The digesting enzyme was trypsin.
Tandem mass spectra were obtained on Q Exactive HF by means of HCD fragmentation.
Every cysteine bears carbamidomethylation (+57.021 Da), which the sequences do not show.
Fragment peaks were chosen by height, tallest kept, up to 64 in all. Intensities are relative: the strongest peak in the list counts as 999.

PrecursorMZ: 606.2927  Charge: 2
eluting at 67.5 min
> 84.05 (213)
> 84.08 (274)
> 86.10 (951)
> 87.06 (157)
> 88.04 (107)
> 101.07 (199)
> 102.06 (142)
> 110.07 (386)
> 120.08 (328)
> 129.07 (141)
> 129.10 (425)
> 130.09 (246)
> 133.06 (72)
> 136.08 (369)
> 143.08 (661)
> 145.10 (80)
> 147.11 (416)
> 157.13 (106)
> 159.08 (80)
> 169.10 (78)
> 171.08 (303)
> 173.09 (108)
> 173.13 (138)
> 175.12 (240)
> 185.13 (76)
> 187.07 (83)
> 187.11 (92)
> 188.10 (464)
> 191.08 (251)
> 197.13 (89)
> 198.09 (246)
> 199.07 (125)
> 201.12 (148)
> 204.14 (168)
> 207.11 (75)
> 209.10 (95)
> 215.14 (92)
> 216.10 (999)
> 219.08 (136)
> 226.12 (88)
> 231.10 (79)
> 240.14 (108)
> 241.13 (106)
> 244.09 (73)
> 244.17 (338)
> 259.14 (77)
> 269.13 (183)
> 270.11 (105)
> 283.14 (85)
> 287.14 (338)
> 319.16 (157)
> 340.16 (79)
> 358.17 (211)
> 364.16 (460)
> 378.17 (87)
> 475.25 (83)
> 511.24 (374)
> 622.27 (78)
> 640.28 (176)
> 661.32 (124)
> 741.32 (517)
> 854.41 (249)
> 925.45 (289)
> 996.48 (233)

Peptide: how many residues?
11 residues long.

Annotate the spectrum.
  84.05 immonium E-H2O
  84.08 immonium K-NH3
  86.10 immonium L/I
  87.06 a1
  102.06 immonium E
  120.08 immonium F
  129.10 y1-H2O
  130.09 y1-NH3
  143.08 internal-AA
  145.10 internal-TA-CO
  147.11 y1
  157.13 internal-AI-CO
  173.09 internal-TA
  185.13 internal-AI
  187.11 y2-NH3
  188.10 a2
  197.13 internal-IT-H2O
  198.09 b2-H2O
  199.07 b2-NH3
  204.14 y2
  215.14 internal-IT
  216.10 b2
  231.10 internal-TE
  259.14 a3
  269.13 b3-H2O
  270.11 b3-NH3
  287.14 b3
  340.16 b4-H2O
  358.17 b4
  364.16 y3
  378.17 internal-TEF
  511.24 y4
  622.27 y5-H2O
  640.28 y5
  741.32 y6
  854.41 y7
  925.45 y8
  996.48 y9

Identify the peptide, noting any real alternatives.
1. NTAAITEFCGK: 99%